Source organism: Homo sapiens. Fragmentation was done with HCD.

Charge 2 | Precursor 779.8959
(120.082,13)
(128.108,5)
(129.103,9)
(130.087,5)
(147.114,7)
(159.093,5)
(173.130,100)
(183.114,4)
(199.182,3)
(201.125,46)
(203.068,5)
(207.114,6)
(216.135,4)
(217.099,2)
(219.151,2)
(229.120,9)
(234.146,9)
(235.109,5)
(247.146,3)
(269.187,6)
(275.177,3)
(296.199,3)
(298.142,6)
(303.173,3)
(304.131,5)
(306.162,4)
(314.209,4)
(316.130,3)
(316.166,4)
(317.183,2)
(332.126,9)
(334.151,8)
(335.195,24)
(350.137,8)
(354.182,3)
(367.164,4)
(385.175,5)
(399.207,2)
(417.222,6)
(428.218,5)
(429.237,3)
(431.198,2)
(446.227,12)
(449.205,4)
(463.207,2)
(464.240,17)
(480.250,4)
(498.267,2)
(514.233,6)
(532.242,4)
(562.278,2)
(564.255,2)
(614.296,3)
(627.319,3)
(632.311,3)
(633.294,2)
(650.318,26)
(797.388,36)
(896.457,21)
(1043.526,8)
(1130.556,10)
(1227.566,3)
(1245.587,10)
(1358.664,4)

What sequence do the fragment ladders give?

For the precursor at m/z 779.8959 in charge state 2+, the neutral mass is 1557.777 Da.

We read the y series from the C-terminus, starting from water plus a proton (19.018):
y1 147.114: +128.096 = K
y2 234.146: +87.032 = S
y3 335.195: +101.049 = T
y4 464.240: +129.045 = E
y5 650.318: +186.078 = W
y6 797.388: +147.070 = F
y7 896.457: +99.069 = V
y8 1043.526: +147.069 = F
y9 1130.556: +87.030 = S
y10 1245.587: +115.031 = D
y11 1358.664: +113.077 = L/I
Gap from the last y ion to MH+: 200.12 = a mass that would fit L/I + S, or T + V

Stepping through the b ions from the N-terminus, beginning from a proton (1.007):
b2 201.125: +200.118 = a mass that would fit L/I + S, or T + V
b3 314.209: +113.084 = L/I
b4 429.237: +115.028 = D

Putting the steps together: <200.118>LDSFVFWETSK. This is not a full sequence. Any L could be I.

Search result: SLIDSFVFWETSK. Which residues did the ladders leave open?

- SL: calculated 200.116, observed 200.118
Whole peptide: calculated 1557.772 Da, measured 1557.777.

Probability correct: 99%
Labelled peaks: 120.082 (imm. F), 129.103 (y1-H2O), 130.087 (y1-NH3), 147.114 (y1), 159.093 (imm. W), 173.130 (a2), 183.114 (b2-H2O), 201.125 (b2), 203.068 (internal-DS), 207.114 (internal-SF-CO), 216.135 (y2-H2O), 217.099 (internal-SF-H2O), 219.151 (internal-FV-CO), 229.120 (internal-ID), 234.146 (y2), 235.109 (internal-SF), 247.146 (internal-FV), 296.199 (b3-H2O), 314.209 (b3), 316.130 (internal-WE), 317.183 (y3-H2O), 332.126 (internal-DSF-H2O), 335.195 (y3), 350.137 (internal-DSF), 429.237 (b4), 446.227 (y4-H2O), 449.205 (internal-DSFV), 464.240 (y4), 614.296 (y10-H2O(2+)), 632.311 (y5-H2O), 633.294 (y5-NH3), 650.318 (y5), 797.388 (y6), 896.457 (y7), 1043.526 (y8), 1130.556 (y9), 1227.566 (y10-H2O), 1245.587 (y10), 1358.664 (y11)